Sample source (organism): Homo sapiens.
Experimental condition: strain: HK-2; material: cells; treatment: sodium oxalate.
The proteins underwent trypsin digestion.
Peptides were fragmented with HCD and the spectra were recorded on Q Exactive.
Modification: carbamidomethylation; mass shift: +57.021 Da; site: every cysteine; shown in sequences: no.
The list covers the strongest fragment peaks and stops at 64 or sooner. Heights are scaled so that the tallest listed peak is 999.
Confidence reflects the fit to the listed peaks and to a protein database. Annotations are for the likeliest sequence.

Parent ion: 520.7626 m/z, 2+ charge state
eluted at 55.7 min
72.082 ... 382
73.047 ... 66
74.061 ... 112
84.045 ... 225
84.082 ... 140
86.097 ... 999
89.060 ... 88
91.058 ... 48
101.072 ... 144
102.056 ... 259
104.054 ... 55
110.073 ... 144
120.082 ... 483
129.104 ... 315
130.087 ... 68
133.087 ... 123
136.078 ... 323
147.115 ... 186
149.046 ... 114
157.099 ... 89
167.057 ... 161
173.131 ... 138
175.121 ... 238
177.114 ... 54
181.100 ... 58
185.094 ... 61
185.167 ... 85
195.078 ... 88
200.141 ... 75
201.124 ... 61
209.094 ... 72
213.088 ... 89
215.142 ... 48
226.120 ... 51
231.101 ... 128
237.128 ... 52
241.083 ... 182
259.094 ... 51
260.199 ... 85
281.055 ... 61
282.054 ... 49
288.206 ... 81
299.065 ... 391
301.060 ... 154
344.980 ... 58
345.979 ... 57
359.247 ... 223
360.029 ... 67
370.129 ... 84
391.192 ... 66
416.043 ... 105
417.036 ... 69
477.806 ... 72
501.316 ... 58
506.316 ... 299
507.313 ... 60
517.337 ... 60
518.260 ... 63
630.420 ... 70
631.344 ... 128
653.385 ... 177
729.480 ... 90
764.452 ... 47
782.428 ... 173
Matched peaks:
Imm-E-H2O: 84.045
Imm-L/I: 86.097
a1+: 102.056
Imm-F: 120.082
y1+: 175.121
a2+: 231.101
b2-H2O+: 241.083
b2+: 259.094
y2+: 288.206
y3+: 359.247
b3-H2O+: 370.129
y4+: 506.316
y5+: 653.385
y6+: 782.428
Best hit: EEEFFALR, firm
Modifications: none | Molecular formula: C48H69N11O15 | Calculated monoisotopic mass: 1039.4975 Da | Precursor error: +12.7 ppm | Intensity explained: 40% | Protein: Proliferation marker protein Ki-67 (MKI67, P46013) | Organism: Homo sapiens | Termini: one end was not made by the enzyme